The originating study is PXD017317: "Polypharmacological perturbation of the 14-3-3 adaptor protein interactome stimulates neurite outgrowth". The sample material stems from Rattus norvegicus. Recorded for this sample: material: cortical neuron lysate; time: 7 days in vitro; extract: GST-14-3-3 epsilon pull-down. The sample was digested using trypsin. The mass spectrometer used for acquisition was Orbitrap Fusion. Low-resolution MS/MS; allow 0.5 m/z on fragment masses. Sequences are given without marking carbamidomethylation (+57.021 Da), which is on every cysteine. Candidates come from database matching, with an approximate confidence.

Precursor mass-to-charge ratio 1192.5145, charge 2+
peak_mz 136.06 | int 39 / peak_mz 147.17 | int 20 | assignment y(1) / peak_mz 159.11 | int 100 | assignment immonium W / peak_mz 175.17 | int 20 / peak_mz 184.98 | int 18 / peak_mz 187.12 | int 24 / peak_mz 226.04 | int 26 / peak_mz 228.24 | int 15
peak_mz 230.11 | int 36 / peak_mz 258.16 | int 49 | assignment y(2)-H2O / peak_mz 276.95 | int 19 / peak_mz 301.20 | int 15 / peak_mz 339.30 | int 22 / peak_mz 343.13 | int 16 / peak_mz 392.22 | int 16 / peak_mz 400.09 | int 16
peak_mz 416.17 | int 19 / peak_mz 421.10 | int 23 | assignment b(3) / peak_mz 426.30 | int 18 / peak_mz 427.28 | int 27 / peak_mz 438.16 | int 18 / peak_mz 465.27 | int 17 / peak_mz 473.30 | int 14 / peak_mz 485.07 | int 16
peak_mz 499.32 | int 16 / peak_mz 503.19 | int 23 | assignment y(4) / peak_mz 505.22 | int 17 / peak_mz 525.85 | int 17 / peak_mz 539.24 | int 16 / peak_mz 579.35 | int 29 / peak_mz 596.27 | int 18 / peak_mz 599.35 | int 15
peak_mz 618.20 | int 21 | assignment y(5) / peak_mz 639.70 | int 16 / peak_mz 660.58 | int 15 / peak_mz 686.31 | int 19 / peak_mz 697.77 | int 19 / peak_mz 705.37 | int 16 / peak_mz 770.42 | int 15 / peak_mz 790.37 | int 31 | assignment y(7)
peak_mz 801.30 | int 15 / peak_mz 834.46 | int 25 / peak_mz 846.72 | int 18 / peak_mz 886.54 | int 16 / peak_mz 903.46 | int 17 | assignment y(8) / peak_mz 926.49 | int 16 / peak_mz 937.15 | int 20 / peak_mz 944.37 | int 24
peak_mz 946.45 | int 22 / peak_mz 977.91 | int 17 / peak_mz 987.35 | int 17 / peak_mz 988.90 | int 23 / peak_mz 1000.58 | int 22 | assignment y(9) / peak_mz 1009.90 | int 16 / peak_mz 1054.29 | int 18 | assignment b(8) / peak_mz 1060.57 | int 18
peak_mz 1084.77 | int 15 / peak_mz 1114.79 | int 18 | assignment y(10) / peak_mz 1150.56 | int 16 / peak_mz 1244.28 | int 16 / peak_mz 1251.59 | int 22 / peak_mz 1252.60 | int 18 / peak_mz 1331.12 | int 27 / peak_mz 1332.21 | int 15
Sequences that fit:
1. YAWMDEEEDTNPLTADNLEK, probability 90%
Modified residues: none | Error: -0.7 ppm | Intensity explained: 25% | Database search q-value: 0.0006 | Source protein: 5-azacytidine induced gene 1 (Predicted), isoform CRA_a (Cep131, A6HLA8) | Residues: 474-493 | Neutral mass: 2383.014 Da | Order not shown by the fragments: Y1-W3, M4-E8, D9-T10, T14-A15, N17-E19